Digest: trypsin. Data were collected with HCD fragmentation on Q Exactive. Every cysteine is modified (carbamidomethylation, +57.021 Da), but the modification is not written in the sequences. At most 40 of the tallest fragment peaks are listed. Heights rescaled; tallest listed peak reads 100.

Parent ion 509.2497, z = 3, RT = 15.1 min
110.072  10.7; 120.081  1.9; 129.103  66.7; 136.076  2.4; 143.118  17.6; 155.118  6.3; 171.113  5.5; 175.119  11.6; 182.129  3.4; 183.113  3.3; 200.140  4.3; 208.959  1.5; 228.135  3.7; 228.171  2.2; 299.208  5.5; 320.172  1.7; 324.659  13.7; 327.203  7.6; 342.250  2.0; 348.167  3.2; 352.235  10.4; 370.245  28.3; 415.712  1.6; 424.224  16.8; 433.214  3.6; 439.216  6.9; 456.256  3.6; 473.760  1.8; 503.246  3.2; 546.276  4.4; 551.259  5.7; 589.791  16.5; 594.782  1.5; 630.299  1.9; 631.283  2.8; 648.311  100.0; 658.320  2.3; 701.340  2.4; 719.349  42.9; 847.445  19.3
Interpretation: (-17.03)-QVHSNSFMRPSPR [probable]
PTMs: cyclisation to pyroglutamate on the N-terminus
Elemental formula: C65H100N22O19S
Theoretical neutral mass: 1524.7256 Da
Bonds covered: 5 of 12
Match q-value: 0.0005
Neutral mass: 1524.727 Da
Stretches of unproven order: Q1-V2, N5-R9, P10-P12
Labelled peaks:
110.07	imm H
120.08	imm F
175.12	y1
183.11	a2
320.17	a3
348.17	b3
439.22	y11+++
456.26	y4
503.25	parent-H2O+++
546.28	y9++
589.79	y10++
658.32	y11++